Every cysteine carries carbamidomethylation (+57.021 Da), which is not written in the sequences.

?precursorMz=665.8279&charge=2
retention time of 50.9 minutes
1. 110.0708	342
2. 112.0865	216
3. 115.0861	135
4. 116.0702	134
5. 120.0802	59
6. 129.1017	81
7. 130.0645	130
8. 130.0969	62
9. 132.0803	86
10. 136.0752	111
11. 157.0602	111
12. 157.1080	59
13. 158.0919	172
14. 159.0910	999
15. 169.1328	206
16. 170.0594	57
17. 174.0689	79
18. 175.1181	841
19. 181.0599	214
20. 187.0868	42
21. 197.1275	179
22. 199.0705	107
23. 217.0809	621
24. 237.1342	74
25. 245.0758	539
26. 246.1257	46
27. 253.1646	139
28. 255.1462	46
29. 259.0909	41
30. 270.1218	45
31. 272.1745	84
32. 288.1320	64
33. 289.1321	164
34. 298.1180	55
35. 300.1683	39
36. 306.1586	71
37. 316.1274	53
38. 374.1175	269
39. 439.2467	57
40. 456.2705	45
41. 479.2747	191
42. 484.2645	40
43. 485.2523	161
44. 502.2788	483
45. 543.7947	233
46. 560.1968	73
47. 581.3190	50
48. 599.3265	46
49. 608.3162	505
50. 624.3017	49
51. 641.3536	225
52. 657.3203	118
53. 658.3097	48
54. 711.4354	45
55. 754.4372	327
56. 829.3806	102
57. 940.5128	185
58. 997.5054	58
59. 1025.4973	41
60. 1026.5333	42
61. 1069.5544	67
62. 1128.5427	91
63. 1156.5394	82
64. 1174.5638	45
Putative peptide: DEEWLRPVMR (0.99)
Modified residues: none; Chemical formula: C58H91N17O17S; Share of listed intensity explained: 76%; Backbone bonds with an ion: 7 of 9; Measured neutral mass: 1329.641 Da; Peptide ends: one end was not made by the enzyme
What each peak is:
1. 110.0708	342 ?
2. 112.0865	216 immonium R-NH3
3. 115.0861	135 ?
4. 116.0702	134 ?
5. 120.0802	59 ?
6. 129.1017	81 ?
7. 130.0645	130 ?
8. 130.0969	62 ?
9. 132.0803	86 ?
10. 136.0752	111 ?
11. 157.0602	111 ?
12. 157.1080	59 y1-H2O
13. 158.0919	172 y1-NH3
14. 159.0910	999 immonium W
15. 169.1328	206 int PV-CO
16. 170.0594	57 ?
17. 174.0689	79 ?
18. 175.1181	841 y1
19. 181.0599	214 ?
20. 187.0868	42 ?
21. 197.1275	179 int PV
22. 199.0705	107 ?
23. 217.0809	621 a2
24. 237.1342	74 ?
25. 245.0758	539 b2
26. 246.1257	46 ?
27. 253.1646	139 ?
28. 255.1462	46 ?
29. 259.0909	41 int EE
30. 270.1218	45 ?
31. 272.1745	84 int WL-CO
32. 288.1320	64 int EW-CO
33. 289.1321	164 y2-NH3
34. 298.1180	55 int EW-H2O
35. 300.1683	39 int WL
36. 306.1586	71 y2
37. 316.1274	53 int EW
38. 374.1175	269 b3
39. 439.2467	57 ?
40. 456.2705	45 int WLR
41. 479.2747	191 y7(2+)
42. 484.2645	40 y4-H2O
43. 485.2523	161 y4-NH3
44. 502.2788	483 y4
45. 543.7947	233 y8(2+)
46. 560.1968	73 b4
47. 581.3190	50 ?
48. 599.3265	46 ?
49. 608.3162	505 y9(2+)
50. 624.3017	49 ?
51. 641.3536	225 y5-NH3
52. 657.3203	118 precursor-NH3(2+)
53. 658.3097	48 ?
54. 711.4354	45 ?
55. 754.4372	327 y6-NH3
56. 829.3806	102 b6
57. 940.5128	185 y7-NH3
58. 997.5054	58 a8
59. 1025.4973	41 b8
60. 1026.5333	42 ?
61. 1069.5544	67 y8-NH3
62. 1128.5427	91 a9
63. 1156.5394	82 b9
64. 1174.5638	45 ?

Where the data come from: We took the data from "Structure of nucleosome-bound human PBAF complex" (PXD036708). organism=Homo sapiens. PBAF (expressed in Expi293F cells) mixed 1:1 with acetylated nucleosome plus ADP-BeF3, cross-linked with DSS, acetone precipitated, reduced, alkylated, trypsin digested, C18 desalted; EASY-nLC, Q Exactive DDA, pLink2 analysis. The sample: strain: Expi293F; material: purified recombinant PBAF complex bound to acetylated nucleosome; treatment: DSS cross-linking with ADP-BeF3. Protease: trypsin. Data were collected with HCD fragmentation on Q Exactive.